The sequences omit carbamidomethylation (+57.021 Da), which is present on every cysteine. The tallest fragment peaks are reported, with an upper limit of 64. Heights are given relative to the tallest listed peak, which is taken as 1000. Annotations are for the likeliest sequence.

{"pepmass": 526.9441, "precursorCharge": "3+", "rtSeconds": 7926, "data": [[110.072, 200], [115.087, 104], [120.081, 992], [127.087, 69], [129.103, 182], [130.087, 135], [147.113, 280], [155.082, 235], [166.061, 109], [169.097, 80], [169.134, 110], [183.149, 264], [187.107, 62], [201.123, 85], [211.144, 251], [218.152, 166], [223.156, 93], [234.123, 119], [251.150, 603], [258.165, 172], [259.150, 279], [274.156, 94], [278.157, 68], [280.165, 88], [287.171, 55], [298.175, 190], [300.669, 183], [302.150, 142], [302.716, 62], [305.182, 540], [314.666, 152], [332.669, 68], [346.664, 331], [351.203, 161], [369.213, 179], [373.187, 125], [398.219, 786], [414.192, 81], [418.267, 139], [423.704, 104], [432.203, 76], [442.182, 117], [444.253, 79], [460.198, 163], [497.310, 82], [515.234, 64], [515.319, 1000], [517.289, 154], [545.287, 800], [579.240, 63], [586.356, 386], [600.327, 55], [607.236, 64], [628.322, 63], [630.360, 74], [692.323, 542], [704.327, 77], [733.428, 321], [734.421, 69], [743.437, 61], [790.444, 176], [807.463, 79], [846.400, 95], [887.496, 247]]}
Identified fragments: y1 147.113; y2 218.152; y3 305.182; y4 418.267; y5 515.319; y5 2+ 258.165; y6 586.356; y7 733.428; y8 790.444; y9 887.496; y9 2+ 444.253; b2 251.150; b3 398.219; b4 545.287; b5 692.323; b5 2+ 346.664; b7 846.400; b7 2+ 423.704; y1-H2O 129.103; y1-NH3 130.087; y2-NH3 201.123; y3-H2O 287.171; y5-H2O 497.310; b5-CH4SO 628.322; a2 223.156; a4 517.289; internal-PG-CO 127.087; internal-PG 155.082; internal-AP 169.097; internal-PL-CO 183.149; internal-PL 211.144; internal-PLS-H2O 280.165; internal-PLS 298.175; internal-PGF 302.150; internal-APLS 369.213; internal-PGFA 373.187; internal-HFF 432.203; internal-FFM(+15.99) 442.182; internal-HFFM(+15.99) 579.240; imm H 110.072; imm F 120.081
Proposed peptide: LHFFM(+15.99)PGFAPLSAK, 99%
Elemental formula: C77H111N17O17S
Precursor mass error: +2.5 ppm
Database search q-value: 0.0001
Order not shown by the fragments: L1-H2

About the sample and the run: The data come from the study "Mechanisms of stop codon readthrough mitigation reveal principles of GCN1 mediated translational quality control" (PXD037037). The study's record names Caenorhabditis elegans and Homo sapiens. Cleavage enzyme: trypsin. Precursors were fragmented using HCD; instrument: Q Exactive HF.